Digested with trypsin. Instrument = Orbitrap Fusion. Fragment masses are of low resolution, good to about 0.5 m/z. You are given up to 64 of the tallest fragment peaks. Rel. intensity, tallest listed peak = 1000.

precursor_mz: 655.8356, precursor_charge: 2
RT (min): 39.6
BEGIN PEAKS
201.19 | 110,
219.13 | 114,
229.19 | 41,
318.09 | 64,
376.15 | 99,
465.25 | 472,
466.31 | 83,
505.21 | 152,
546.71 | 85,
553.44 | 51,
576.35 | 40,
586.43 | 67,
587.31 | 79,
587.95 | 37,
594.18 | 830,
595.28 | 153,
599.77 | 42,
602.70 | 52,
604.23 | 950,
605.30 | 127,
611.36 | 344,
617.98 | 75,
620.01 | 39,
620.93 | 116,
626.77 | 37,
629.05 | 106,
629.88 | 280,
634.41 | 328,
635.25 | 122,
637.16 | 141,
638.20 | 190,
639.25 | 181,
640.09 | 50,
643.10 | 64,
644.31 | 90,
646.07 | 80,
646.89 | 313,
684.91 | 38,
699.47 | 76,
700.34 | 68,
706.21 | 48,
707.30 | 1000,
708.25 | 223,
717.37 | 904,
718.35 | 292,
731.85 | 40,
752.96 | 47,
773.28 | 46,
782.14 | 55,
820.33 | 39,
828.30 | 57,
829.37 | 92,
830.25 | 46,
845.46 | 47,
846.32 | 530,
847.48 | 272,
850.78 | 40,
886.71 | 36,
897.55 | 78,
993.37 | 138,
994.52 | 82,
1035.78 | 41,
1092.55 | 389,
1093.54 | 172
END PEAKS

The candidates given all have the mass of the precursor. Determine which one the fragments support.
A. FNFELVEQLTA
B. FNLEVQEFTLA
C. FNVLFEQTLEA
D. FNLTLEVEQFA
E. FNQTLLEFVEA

FNQTLLEFVEA (E).

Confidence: high, 99%
Annotation: y(2) at 219.13 | y(3) at 318.09 | y(4) at 465.25 | y(4) isotope at 466.31 | b(5)-NH3 at 587.31 | y(5) at 594.18 | y(5) isotope at 595.28 | b(5) at 604.23 | b(5) isotope at 605.30 | p-H2O++ at 646.89 | b(6)-H2O at 699.47 | y(6) at 707.30 | y(6) isotope at 708.25 | b(6) at 717.37 | b(6) isotope at 718.35 | y(7) at 820.33 | b(7)-H2O at 828.30 | b(7)-NH3 at 829.37 | b(7)-NH3 isotope at 830.25 | b(7) at 846.32 | b(7) isotope at 847.48 | b(8) at 993.37 | b(8) isotope at 994.52 | b(9) at 1092.55 | b(9) isotope at 1093.54